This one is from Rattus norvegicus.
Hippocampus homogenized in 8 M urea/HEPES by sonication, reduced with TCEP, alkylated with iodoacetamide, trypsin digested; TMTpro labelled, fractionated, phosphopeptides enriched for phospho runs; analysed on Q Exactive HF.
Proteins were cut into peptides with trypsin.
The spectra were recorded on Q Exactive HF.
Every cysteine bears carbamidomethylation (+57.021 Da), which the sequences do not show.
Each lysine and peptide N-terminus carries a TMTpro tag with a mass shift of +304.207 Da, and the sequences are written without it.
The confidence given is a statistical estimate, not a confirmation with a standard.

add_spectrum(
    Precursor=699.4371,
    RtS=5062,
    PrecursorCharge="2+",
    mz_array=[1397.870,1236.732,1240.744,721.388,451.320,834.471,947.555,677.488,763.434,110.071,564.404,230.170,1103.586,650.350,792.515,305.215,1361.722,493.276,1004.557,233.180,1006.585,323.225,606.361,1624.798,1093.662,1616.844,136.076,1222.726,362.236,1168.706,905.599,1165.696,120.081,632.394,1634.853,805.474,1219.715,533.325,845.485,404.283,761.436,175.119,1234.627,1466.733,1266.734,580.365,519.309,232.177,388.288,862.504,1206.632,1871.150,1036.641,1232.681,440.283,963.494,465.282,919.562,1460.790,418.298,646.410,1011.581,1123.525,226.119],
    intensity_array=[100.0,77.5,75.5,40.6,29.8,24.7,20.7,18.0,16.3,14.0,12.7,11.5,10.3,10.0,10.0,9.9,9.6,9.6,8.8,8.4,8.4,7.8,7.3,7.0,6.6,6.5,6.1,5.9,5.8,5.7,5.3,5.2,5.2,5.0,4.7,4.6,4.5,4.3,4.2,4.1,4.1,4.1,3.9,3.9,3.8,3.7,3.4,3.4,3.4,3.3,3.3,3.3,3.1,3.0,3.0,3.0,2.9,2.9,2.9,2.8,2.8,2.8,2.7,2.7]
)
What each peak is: whole tag = 305.215, b1+ = 362.236, y1+ = 451.320, a2+ = 465.282, b2+ = 493.276, y2+ = 564.404, b3+ = 606.361, y3+ = 677.488, b4+ = 721.388, y4+ = 792.515, b5+ = 834.471, y5+ = 905.599, a6+ = 919.562, b6+ = 947.555, y6+ = 1036.641, prec+ = 1397.870
Best candidate: GMLDLLK (prob. 0.99)
Chemical formula: C51[13C]14H114N10[15N]4O16S | Calculated monoisotopic mass: 1396.8609 Da | Mass error: -0.9 ppm | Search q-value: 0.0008 | Precursor neutral mass: 1396.860 Da